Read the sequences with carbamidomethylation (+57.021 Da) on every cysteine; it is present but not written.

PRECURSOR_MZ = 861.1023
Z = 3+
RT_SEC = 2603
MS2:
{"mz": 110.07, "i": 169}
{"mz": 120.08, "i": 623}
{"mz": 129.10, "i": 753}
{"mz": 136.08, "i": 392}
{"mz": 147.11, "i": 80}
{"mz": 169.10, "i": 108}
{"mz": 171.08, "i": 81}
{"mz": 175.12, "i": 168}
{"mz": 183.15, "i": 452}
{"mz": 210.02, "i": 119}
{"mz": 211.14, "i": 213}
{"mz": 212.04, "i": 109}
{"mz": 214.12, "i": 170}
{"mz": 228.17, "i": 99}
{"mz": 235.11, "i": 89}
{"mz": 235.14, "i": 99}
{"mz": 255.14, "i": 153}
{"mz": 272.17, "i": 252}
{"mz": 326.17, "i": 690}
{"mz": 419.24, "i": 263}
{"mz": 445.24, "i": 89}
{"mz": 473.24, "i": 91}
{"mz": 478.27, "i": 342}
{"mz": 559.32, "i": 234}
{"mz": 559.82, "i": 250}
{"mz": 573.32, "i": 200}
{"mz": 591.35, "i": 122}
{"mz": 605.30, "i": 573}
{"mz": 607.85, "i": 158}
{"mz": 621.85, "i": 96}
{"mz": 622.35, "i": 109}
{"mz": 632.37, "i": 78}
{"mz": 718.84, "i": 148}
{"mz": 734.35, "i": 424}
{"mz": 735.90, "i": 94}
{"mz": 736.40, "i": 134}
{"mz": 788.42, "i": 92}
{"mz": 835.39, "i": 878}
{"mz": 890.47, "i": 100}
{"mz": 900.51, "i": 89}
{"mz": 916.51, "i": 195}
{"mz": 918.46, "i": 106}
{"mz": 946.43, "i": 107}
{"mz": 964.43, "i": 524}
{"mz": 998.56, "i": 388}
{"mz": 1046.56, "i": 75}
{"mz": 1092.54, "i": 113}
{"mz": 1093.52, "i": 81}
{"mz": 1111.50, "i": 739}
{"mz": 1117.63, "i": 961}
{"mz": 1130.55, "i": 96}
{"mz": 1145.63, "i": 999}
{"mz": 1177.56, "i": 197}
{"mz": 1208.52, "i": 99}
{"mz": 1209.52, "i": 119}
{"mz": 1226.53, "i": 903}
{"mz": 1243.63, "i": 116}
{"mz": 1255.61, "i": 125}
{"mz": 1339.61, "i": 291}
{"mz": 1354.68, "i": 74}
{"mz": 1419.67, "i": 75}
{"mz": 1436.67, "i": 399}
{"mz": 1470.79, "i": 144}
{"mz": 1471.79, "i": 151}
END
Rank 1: VKIVRDETGFPLDFETEGEFPR (prob. 0.99)
Chemical formula: C117H177N29O37
Backbone bonds with an ion: 13 of 21
Measured neutral mass: 2580.285 Da
Residues the ladder does not order: V1-K2, I3-G9, G18-E19
Assigned peaks: 1145.63 b10; 1117.63 a10; 1226.53 y10; 835.39 y7; 1111.50 y9; 326.17 internal PLD; 120.08 F immonium; 605.30 y5; 964.43 y8; 734.35 y6; 1436.67 y12; 998.56 b9; 1339.61 y11; 419.24 y3; 272.17 y2; 211.14 b2-NH3; 573.32 b10++; 1177.56 y20++; 175.12 y1; 255.14 y2-NH3; 1471.79 b13 isotope; 718.84 y12++; 1470.79 b13; 736.40 b13++ isotope; 1209.52 y10-H2O isotope; 622.35 b11++ isotope; 946.43 y8-H2O; 228.17 b2; 1208.52 y10-H2O; 621.85 b11++; 735.90 b13++; 473.24 internal FPLD

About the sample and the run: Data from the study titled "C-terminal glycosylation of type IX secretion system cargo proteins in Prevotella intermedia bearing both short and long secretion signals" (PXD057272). The sample originates from Prevotella intermedia ATCC 25611 = DSM 20706. Recorded for this sample: strain: ATCC 25611; medium: brain-heart infusion and tryptic soy broth with hemin, vitamin K and cysteine; time: 24 h growth. The protein sample was treated with trypsin for digestion. Spectra were acquired on Orbitrap Fusion Lumos.